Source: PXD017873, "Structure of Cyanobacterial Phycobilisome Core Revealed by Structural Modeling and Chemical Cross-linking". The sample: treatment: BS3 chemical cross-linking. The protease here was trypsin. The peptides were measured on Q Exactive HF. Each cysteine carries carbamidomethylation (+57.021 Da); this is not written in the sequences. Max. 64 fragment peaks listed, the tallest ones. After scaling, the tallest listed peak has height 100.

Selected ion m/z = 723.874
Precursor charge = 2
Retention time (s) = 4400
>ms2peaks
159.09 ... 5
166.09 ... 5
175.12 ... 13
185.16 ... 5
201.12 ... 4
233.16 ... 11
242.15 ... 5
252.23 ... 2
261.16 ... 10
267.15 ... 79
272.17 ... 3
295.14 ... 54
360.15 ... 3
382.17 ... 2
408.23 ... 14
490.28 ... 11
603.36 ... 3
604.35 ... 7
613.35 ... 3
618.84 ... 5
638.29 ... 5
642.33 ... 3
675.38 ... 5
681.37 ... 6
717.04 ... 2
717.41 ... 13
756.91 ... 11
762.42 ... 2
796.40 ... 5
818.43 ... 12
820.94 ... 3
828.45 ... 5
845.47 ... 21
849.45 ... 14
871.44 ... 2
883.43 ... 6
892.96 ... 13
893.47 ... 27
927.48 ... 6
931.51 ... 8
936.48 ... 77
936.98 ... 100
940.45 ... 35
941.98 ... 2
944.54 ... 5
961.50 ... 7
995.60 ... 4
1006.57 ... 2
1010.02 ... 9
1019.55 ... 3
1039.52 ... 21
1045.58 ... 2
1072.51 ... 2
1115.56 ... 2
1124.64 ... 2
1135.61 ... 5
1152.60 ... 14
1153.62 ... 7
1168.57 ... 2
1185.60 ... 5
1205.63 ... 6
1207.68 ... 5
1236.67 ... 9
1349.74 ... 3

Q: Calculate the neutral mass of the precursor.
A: A neutral mass of 1445.733 Da follows from (m/z − 1.00728) × 2.

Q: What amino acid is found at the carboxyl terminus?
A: The residue is arginine (R).

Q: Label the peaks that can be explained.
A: {"y1 +R": 175.12, "y2 +P": 272.17, "y5 +YVF": 681.37, "y6 +D": 796.40, "y7 +S": 883.43, "y8 +G": 940.45, "y9 +V": 1039.52, "y10 +L": 1152.60, "b2 +FF": 295.14, "b3 +L": 408.23, "a2": 267.15}

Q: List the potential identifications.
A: FFLVGSDYVFPR, 99%

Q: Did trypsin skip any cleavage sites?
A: No.

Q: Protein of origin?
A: Negative aliphatic amidase regulator (amiC, P74390), residues 191 to 202.